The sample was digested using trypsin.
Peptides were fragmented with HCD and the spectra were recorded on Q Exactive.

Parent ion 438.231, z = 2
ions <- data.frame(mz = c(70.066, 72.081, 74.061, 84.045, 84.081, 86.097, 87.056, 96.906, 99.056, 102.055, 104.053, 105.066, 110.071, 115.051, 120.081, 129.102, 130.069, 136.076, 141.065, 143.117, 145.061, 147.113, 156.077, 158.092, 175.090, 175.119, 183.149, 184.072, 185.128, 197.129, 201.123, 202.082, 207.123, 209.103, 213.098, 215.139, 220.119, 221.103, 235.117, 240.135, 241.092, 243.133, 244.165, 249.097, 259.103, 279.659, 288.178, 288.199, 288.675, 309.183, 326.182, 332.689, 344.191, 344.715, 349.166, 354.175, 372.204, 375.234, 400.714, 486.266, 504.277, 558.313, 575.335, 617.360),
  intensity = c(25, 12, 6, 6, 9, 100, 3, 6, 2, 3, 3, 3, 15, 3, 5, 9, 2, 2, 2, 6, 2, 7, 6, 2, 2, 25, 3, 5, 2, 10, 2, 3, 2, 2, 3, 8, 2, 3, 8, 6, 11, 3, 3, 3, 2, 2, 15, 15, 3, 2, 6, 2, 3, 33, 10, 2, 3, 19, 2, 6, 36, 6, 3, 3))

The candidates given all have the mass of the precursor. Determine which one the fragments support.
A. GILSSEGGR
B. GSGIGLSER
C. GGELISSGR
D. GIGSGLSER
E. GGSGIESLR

Answer: E, GGSGIESLR. A count of matched b and y ions gives 1 for A, 4 for B, 2 for C, 2 for D and 9 for E.

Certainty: almost certain, 99%
Peak labels: 84.045 imm(E-H2O) | 86.097 imm(L/I) | 87.056 a2 | 102.055 imm(E) | 115.051 b2 | 145.061 internal-GS | 158.092 y1-NH3 | 175.119 y1 | 184.072 b3-H2O | 201.123 internal-SL | 202.082 b3 | 215.139 internal-IE-CO | 241.092 b4-H2O | 243.133 internal-IE | 259.103 b4 | 288.199 y2 | 309.183 y5(2+) | 354.175 b5-H2O | 372.204 y7-H2O(2+) | 375.234 y3 | 400.714 y8-H2O(2+) | 486.266 y4-H2O | 504.277 y4 | 617.360 y5